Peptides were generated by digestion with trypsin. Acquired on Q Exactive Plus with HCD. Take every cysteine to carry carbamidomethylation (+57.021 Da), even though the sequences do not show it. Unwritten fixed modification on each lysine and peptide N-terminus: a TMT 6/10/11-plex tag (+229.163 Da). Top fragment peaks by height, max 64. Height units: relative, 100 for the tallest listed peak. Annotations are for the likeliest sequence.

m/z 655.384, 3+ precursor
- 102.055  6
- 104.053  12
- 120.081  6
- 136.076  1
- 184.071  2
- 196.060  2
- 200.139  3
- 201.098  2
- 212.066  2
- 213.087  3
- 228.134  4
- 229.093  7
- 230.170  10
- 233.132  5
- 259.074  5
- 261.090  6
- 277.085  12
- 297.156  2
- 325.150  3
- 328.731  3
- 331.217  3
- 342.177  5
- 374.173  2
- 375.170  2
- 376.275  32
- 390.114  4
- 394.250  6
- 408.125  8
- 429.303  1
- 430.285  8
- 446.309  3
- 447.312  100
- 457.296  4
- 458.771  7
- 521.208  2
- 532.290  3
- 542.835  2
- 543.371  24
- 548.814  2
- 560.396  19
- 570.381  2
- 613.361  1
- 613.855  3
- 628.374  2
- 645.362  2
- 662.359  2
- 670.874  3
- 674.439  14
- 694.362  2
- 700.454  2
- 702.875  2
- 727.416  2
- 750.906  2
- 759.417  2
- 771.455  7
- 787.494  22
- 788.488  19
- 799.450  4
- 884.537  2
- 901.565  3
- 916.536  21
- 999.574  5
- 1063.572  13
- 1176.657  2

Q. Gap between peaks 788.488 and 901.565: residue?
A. The peaks are 113.077 apart, matching leucine or isoleucine (L/I) with residue mass 113.084.

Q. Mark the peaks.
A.
mz,ion
376.28,y1
447.31,y2
560.40,y3
674.44,y4
788.49,y5
901.57,y6
331.22,b1
430.29,b2
543.37,b3
787.49,b5
916.54,b6
1063.57,b7
1176.66,b8
429.30,y2-H2O
771.46,y5-NH3
884.54,y6-NH3
702.88,y10-NH3 2+
759.42,y11-NH3 2+
999.57,b7-CH4SO
200.14,int(IN-CO)
201.10,int(NN-CO)
228.13,int(IN)
229.09,int(NN)
259.07,int(EM[Oxidation]-H2O)
261.09,int(ME)
277.09,int(EM[Oxidation])
342.18,int(INN)
374.17,int(LME)
375.17,int(M[Oxidation]IN)
390.11,int(MEM[Oxidation]-H2O)
408.13,int(MEM[Oxidation])
521.21,int(LMEM[Oxidation])
102.06,imm E
104.05,imm M
230.17,whole tag

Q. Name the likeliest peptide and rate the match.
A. TVILMEM[Oxidation]INNIAK (prob. 0.99)

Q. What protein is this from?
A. ATP synthase subunit beta (atpD, A0A6P1ZNR4), residues 163 to 175.